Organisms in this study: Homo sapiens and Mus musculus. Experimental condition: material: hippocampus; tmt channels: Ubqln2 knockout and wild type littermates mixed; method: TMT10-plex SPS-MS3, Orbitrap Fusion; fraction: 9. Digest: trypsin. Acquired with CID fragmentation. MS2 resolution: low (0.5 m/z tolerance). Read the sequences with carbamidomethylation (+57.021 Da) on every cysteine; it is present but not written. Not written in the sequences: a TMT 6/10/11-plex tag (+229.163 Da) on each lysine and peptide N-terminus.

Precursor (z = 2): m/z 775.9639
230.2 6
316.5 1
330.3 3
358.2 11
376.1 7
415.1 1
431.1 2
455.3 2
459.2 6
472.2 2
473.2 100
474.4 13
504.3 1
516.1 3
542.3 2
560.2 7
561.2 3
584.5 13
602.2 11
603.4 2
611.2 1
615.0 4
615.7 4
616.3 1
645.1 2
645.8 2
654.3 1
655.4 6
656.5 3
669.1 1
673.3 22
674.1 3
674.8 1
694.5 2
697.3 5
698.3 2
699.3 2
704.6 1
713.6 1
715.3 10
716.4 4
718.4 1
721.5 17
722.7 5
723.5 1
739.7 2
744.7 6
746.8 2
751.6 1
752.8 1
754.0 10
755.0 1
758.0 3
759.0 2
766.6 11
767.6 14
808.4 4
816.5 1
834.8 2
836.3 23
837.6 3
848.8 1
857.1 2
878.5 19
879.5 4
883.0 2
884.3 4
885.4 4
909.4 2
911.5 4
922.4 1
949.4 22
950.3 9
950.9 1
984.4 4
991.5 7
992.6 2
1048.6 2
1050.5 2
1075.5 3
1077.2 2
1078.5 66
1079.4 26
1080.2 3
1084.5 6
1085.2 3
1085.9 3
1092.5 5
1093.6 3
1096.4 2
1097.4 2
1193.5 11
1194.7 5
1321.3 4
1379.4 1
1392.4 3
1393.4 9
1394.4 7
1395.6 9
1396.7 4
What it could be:
* QTTLYLEPK, probability 99%
Mods: only the fixed ones | Formula: C66[13C]8H121N13[15N]2O20 | Theoretical neutral mass: 1549.9121 Da | Precursor mass error: +0.7 ppm | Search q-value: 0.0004 | Precursor neutral mass: 1549.913 Da
Fragment assignments:
358.2 b1 or y4 2+
376.1 y1
459.2 b2
473.2 y2
474.4 y2 iso1
542.3 b3-H2O
560.2 b3
561.2 b3 iso1
602.2 y3
603.4 y3 iso1
673.3 b4
674.1 b4 iso1
697.3 y4-H2O
715.3 y4
716.4 y4 iso1
766.6 p-H2O 2+
767.6 p-NH3 2+
808.4 a5
836.3 b5
878.5 y5
879.5 y5 iso1
949.4 b6
950.3 b6 iso1
991.5 y6
992.6 y6 iso1
1075.5 y7-NH3
1078.5 b7
1079.4 b7 iso1
1092.5 y7
1093.6 y7 iso1
1193.5 y8
1194.7 y8 iso1